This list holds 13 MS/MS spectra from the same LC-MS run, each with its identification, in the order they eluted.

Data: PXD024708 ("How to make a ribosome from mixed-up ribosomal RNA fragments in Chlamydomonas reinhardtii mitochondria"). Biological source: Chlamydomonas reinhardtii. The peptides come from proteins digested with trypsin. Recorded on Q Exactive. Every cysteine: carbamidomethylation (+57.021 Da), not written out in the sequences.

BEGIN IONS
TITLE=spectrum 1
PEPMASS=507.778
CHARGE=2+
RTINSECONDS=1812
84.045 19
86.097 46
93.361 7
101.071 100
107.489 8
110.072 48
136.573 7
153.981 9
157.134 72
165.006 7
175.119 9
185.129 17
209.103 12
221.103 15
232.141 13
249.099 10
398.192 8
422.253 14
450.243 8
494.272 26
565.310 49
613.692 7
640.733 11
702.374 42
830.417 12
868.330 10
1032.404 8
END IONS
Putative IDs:
1) ALQHAYVGR: 0.99
Chemical formula: C45H71N15O12
Identified fragments: y1 (175.12) | y2 (232.14) | y4 (494.27) | y5 (565.31) | y6 (702.37) | b2 (185.13) | b4 (450.24) | a2 (157.13) | a4 (422.25) | internal HA (209.10) | imm(Q-NH3) (84.05) | imm(L/I) (86.10) | imm(Q) (101.07) | imm(H) (110.07)

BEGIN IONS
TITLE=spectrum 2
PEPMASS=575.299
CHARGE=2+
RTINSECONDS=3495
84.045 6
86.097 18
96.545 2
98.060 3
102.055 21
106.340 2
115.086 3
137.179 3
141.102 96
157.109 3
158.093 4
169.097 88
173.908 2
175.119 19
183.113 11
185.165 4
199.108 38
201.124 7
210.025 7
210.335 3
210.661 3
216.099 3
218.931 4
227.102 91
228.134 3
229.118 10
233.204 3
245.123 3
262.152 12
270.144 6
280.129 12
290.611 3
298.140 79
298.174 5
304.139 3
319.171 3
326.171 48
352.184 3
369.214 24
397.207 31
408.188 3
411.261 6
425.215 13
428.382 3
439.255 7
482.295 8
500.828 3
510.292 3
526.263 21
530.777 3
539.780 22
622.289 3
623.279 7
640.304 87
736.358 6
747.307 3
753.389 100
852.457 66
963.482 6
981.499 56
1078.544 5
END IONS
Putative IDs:
1) APEVINTYSR: 0.99
Chemical formula: C50H80N14O17
Identified fragments: y1 (175.12) | y2 (262.15) | y3 (425.22) | y4 (526.26) | y5 (640.30) | y6 (753.39) | y7 (852.46) | y8 (981.50) | y9 (1078.54) | y9²⁺ (539.78) | b2 (169.10) | b3 (298.14) | b4 (397.21) | b5 (510.29) | y1-H2O (157.11) | y1-NH3 (158.09) | y2-NH3 (245.12) | y3-NH3 (408.19) | y5-H2O (622.29) | y5-NH3 (623.28) | y6-NH3 (736.36) | y8-H2O (963.48) | y9-H2O²⁺ (530.78) | b3-H2O (280.13) | a2 (141.10) | a3 (270.14) | a4 (369.21) | a5 (482.30) | internal PE-CO (199.11) | internal EV-CO (201.12) | internal NT (216.10) | internal PE (227.10) | internal IN (228.13) | internal EV (229.12) | internal PEV (326.17) | internal PEVI (439.26) | imm(E-H2O) (84.05) | imm(L/I) (86.10) | imm(E) (102.06)

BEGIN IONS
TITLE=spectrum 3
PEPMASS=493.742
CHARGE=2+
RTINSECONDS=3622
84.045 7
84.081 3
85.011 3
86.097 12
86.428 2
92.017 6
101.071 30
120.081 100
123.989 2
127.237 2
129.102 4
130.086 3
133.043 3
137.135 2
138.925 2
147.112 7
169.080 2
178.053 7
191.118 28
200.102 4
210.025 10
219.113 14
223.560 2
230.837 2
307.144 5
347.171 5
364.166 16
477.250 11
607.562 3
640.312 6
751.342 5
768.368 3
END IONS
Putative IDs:
1) FAQYLGCK: 0.99
Chemical formula: C45H67N11O12S
Identified fragments: y1 (147.11) | y2 (307.14) | y3 (364.17) | y4 (477.25) | y5 (640.31) | y6 (768.37) | b2 (219.11) | b3 (347.17) | y1-H2O (129.10) | y1-NH3 (130.09) | y6-NH3 (751.34) | a2 (191.12) | internal AQ (200.10) | imm(Q-NH3) (84.05) | imm(K-NH3) (84.08) | imm(L/I) (86.10) | imm(Q) (101.07) | imm(F) (120.08) | imm(C(cam)) (133.04)

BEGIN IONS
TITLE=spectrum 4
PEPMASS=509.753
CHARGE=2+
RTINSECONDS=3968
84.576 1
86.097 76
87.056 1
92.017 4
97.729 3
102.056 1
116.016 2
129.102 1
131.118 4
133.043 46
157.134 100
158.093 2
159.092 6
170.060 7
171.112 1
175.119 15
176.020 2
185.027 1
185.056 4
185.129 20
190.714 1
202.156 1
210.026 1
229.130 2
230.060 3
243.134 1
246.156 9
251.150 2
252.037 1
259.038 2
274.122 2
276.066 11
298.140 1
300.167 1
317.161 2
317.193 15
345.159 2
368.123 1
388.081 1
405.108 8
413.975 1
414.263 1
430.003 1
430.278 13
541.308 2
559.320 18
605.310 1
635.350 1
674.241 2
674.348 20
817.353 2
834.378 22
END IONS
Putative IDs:
1) ALCDELAAR: 0.99
Chemical formula: C41H71N13O15S
Identified fragments: y1 (175.12) | y2 (246.16) | y3 (317.19) | y4 (430.28) | y5 (559.32) | y6 (674.35) | y7 (834.38) | b2 (185.13) | b3 (345.16) | y1-NH3 (158.09) | y2-NH3 (229.13) | y3-NH3 (300.17) | y5-H2O (541.31) | y7-NH3 (817.35) | a2 (157.13) | a3 (317.16) | internal EL (243.13) | internal LC (274.12) | internal CD (276.07) | internal CDE (405.11) | imm(L/I) (86.10) | imm(E) (102.06) | imm(C(cam)) (133.04)

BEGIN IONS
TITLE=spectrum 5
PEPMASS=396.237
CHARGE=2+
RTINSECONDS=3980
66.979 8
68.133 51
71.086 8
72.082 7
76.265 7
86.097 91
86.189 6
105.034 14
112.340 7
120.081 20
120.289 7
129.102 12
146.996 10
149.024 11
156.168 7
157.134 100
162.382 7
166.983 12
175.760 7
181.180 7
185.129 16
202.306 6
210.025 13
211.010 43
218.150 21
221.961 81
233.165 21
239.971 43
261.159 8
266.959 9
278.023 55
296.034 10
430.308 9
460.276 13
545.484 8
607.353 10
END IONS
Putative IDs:
1) AIFLEAK: 0.85
Chemical formula: C38H62N8O10
Identified fragments: y2 (218.15) | y4 (460.28) | y5 (607.35) | b2 (185.13) | y1-H2O (129.10) | a2 (157.13) | imm(L/I) (86.10) | imm(F) (120.08)

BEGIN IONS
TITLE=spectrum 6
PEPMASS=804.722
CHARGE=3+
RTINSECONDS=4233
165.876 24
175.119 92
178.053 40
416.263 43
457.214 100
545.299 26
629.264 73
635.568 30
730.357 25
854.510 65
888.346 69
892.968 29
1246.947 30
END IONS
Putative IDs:
1) RAGGDGDSGDEEQQRPVIEQIR: 0.90
Chemical formula: C96H158N34O39
Identified fragments: y1 (175.12) | y3 (416.26) | y7 (854.51) | b5 (457.21) | b7 (629.26) | b10 (888.35)

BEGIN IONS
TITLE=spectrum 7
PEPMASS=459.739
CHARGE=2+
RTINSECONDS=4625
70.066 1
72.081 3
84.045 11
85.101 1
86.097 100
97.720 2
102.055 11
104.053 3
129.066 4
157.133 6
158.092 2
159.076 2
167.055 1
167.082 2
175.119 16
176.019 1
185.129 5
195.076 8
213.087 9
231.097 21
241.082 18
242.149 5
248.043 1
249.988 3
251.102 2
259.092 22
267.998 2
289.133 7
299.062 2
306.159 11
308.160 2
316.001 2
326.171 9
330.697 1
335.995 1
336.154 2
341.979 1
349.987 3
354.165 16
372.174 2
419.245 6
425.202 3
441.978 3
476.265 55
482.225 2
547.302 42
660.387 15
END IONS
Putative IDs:
1) EELAGLMR: 0.99
Chemical formula: C38H67N11O13S
Identified fragments: y1 (175.12) | y2 (306.16) | y3 (419.25) | y4 (476.27) | y5 (547.30) | y6 (660.39) | y6²⁺ (330.70) | b2 (259.09) | b3 (372.17) | y1-NH3 (158.09) | y2-NH3 (289.13) | b2-H2O (241.08) | b3-H2O (354.17) | b4-H2O (425.20) | b5-H2O (482.23) | a1 (102.06) | a2 (231.10) | internal AG (129.07) | internal LA-CO (157.13) | internal LA (185.13) | internal LAG (242.15) | imm(E-H2O) (84.05) | imm(L/I) (86.10) | imm(M) (104.05)

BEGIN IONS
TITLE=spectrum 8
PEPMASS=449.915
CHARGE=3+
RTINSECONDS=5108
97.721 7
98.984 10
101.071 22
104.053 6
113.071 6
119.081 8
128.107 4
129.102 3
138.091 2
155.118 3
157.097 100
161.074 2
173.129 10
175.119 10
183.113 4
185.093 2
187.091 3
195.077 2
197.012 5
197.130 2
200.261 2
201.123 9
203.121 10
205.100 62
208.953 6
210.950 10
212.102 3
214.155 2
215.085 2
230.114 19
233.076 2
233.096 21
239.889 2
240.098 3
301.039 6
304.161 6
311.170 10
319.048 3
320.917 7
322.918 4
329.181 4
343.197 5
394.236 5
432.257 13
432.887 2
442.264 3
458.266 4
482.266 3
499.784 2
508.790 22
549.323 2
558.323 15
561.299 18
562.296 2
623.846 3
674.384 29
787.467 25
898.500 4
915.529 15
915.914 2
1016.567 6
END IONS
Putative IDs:
1) TMVTQLLEKER: 0.99
Chemical formula: C57H102N16O19S
Identified fragments: y1 (175.12) | y2 (304.16) | y3 (432.26) | y4 (561.30) | y5 (674.38) | y6 (787.47) | y6²⁺ (394.24) | y7 (915.53) | y7²⁺ (458.27) | y8 (1016.57) | y8²⁺ (508.79) | y9²⁺ (558.32) | y10²⁺ (623.85) | b2 (233.10) | y5-NH3²⁺ (329.18) | y7-NH3 (898.50) | y8-H2O²⁺ (499.78) | y9-H2O²⁺ (549.32) | b2-H2O (215.09) | a2 (205.10) | internal VT-CO (173.13) | internal VT-H2O (183.11) | internal VT (201.12) | internal TQ-H2O (212.10) | internal TQ (230.11) | internal TQL (343.20) | internal VTQL (442.26) | imm(Q) (101.07) | imm(M) (104.05)

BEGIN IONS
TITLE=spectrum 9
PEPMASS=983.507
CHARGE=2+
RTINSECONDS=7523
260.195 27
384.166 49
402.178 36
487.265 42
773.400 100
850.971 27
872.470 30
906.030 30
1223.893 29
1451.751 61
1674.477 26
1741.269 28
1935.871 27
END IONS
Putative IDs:
1) ASWGLPFPTHVPSAEELK: 0.90
Chemical formula: C92H136N22O26
Identified fragments: y2 (260.20) | y7 (773.40) | y8 (872.47) | y13 (1451.75) | b4 (402.18) | b4-H2O (384.17)

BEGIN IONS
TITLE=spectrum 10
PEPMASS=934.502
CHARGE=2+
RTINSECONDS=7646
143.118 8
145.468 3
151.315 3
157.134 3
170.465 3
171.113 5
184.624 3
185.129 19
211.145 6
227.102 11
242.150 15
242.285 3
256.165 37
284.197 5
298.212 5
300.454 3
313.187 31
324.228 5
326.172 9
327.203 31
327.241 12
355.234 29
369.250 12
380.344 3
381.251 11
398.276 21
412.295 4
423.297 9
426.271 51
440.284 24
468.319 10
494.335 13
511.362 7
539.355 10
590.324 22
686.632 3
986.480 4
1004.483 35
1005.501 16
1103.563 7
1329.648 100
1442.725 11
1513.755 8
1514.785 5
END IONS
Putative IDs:
1) LAAVALPEVPAMDAGSLSR: 0.90
Chemical formula: C81H138N22O26S
Identified fragments: y6 (590.32) | y10 (1004.48) | y13 (1329.65) | y14 (1442.73) | y15 (1513.76) | b2 (185.13) | b3 (256.17) | b4 (355.23) | b5 (426.27) | b6 (539.36) | y10-H2O (986.48) | a2 (157.13) | a4 (327.24) | a5 (398.28) | a6 (511.36) | internal AV-CO (143.12) | internal AV (171.11) | internal LP (211.15) | internal PE (227.10) | internal AAV (242.15) | internal VAL (284.20) | internal AAVA (313.19) | internal PEV (326.17) | internal VALP (381.25)

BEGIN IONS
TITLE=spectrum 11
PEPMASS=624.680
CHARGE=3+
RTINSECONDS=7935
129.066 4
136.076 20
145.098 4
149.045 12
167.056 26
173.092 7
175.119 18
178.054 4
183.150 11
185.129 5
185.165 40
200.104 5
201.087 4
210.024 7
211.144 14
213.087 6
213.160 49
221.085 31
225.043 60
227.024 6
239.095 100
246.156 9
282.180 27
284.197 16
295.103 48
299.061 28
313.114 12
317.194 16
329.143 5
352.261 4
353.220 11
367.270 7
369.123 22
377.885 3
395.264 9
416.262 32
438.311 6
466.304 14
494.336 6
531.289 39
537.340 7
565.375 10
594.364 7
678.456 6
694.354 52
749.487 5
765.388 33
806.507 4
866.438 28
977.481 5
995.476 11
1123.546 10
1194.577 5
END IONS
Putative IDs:
1) VLAPLALAGAETAYDVAAR: 0.99
Chemical formula: C84H138N22O26
Identified fragments: y1 (175.12) | y2 (246.16) | y3 (317.19) | y4 (416.26) | y5 (531.29) | y6 (694.35) | y7 (765.39) | y8 (866.44) | y9 (995.48) | y11 (1123.55) | y12 (1194.58) | b2 (213.16) | b3 (284.20) | b5 (494.34) | b6 (565.38) | b7 (678.46) | b8 (749.49) | b9 (806.51) | y9-H2O (977.48) | a2 (185.17) | internal AG (129.07) | internal TA-CO (145.10) | internal TA (173.09) | internal PL-CO (183.15) | internal LA (185.13) | internal AGA (200.10) | internal AE (201.09) | internal PL (211.14) | internal LAP (282.18) | internal AGAE (329.14) | internal APLA (353.22) | internal LAPL (395.26) | internal PLALA (466.30) | imm(Y) (136.08)

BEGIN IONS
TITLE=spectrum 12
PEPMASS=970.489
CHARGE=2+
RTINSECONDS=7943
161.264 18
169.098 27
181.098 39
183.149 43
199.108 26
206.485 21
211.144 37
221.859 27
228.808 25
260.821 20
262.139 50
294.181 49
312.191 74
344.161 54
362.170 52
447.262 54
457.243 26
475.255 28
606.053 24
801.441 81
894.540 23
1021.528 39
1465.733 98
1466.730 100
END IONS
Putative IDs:
1) LPTYPAFEGYPLSELDK: 0.90
Chemical formula: C92H134N18O28
Identified fragments: y2 (262.14) | y7 (801.44) | y9 (1021.53) | y13 (1465.73) | b2 (211.14) | b3 (312.19) | b4 (475.26) | b3-H2O (294.18) | b4-H2O (457.24) | a2 (183.15) | a4 (447.26) | internal PA (169.10) | internal PT-H2O (181.10) | internal PT (199.11) | internal PTY-H2O (344.16) | internal PTY (362.17) | y13 iso1 (1466.73)

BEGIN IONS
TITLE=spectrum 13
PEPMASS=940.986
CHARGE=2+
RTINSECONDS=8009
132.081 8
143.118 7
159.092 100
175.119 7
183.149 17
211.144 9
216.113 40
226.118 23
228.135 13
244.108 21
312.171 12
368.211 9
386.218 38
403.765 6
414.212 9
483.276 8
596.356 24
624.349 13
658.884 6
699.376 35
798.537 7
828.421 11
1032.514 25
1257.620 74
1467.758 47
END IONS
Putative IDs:
1) GLGWPLPQGFEPANLER: 0.90
Chemical formula: C87H129N23O24
Identified fragments: y1 (175.12) | y6 (699.38) | y7 (828.42) | y9 (1032.51) | y11 (1257.62) | y13 (1467.76) | b3 (228.14) | b4 (414.21) | b6 (624.35) | a2 (143.12) | a4 (386.22) | a6 (596.36) | internal PL-CO (183.15) | internal PL (211.14) | internal GW-CO (216.11) | internal PQ (226.12) | internal GW (244.11) | imm(W) (159.09)